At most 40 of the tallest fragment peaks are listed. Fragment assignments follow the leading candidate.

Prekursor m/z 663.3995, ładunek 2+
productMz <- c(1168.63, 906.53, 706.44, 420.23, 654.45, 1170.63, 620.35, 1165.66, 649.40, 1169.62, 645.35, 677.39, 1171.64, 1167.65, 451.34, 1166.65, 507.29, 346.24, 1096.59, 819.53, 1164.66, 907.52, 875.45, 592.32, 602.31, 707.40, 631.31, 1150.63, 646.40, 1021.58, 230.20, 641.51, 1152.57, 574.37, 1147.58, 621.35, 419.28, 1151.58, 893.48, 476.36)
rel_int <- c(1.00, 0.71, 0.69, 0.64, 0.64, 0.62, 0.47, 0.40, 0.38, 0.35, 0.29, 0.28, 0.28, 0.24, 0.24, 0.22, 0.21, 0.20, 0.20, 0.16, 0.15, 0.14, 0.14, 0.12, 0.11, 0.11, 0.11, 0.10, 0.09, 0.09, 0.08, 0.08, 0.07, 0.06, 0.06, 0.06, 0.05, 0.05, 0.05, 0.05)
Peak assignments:
420.23	b1
451.34	y1
507.29	b2
592.32	a3
602.31	b3-18
620.35	b3
621.35	b3+i
649.40	y3
654.45	parent-18^2
677.39	b4
706.44	y4
707.40	y4+i
819.53	y5
875.45	b6
906.53	y6
907.52	y6+i
Proposed sequence: (tmtpro)-DSLGPTK(tmtpro)
Conf.: 99%
Chemical formula: C46[13C]14H102N10[15N]4O18
Mass error: -0.2 ppm
Matched intensity: 51%
Protein: Denticleless protein homolog (DTL, Q9NZJ0)
Position in protein: 601-607
Observed mass: 1324.784 Da
Order not shown by the fragments: P5-T6

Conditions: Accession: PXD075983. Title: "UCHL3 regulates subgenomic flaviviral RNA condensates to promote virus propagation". Species: Homo sapiens. The study asks which host proteins associate with Zika virus subgenomic flaviviral RNA (sfRNA) during infection. HEK293 cells expressing a BoxB-tagged sfRNA or a control RNA motif together with the BASU biotin ligase were infected with Zika virus or mock-infected, and biotinylated proteins were captured on streptavidin and quantified by isobaric-labelled LC-MS/MS. Conditions of this sample: strain: HEK293; material: streptavidin pulldown of cell lysate; extract: biotinylated proteins (BASU proximity labelling, streptavidin enrichment); mixed conditions: ZIKV sfRNA-BoxB or control RNA motif, Zika virus or mock infection. The protease used was trypsin. Data were collected with CID fragmentation on Q Exactive HF. The fragment scans are low resolution (about ±0.5 m/z).